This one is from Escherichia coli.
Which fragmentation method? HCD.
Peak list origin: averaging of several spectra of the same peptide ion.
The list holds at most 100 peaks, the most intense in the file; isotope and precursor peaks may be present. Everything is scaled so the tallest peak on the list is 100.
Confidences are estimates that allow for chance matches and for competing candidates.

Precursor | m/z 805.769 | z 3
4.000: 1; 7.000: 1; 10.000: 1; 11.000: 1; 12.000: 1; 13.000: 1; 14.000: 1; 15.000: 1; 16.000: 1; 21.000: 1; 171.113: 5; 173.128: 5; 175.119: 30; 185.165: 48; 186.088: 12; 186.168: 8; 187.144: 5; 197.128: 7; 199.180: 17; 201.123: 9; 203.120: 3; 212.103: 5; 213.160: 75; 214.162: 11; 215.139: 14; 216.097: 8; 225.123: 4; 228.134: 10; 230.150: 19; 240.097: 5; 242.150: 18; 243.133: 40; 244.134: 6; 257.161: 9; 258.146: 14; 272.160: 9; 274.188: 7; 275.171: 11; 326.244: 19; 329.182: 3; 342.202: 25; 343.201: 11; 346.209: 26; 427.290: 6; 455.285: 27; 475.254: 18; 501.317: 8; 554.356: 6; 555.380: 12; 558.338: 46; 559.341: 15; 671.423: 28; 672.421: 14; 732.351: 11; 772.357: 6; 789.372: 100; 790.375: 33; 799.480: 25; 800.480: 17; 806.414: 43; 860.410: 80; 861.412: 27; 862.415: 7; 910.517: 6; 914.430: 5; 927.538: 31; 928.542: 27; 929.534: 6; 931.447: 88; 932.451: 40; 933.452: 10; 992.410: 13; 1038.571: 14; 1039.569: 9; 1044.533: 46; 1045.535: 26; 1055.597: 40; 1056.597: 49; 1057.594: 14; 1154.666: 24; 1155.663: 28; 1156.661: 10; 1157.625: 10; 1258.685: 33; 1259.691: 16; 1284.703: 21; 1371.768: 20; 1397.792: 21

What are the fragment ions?
m/z 275.17: y2
m/z 346.21: y3
m/z 475.25: y4
m/z 732.35: y6
m/z 789.37: y7
m/z 860.41: y8
m/z 931.45: y9
m/z 1044.53: y10
m/z 1157.63: y11
m/z 230.15: b2
m/z 555.38: b5
m/z 1258.69: b12
m/z 1371.77: b13
m/z 257.16: y2-H2O
m/z 258.15: y2-NH3
m/z 329.18: y3-NH3
m/z 272.16: internal SAI
m/z 326.24: internal VIL
m/z 343.20: internal ASAI
m/z 790.38: y7 M+1
m/z 861.41: y8 M+1
m/z 862.42: y8 M+2
m/z 932.45: y9 M+1
m/z 933.45: y9 M+2
m/z 1045.54: y10 M+1
m/z 1259.69: b12 M+1

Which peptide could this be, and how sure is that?
1. TKVILSQQMASAIIAAGQEEAQK [almost certain]

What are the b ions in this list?
b2, b5, b12 and b13.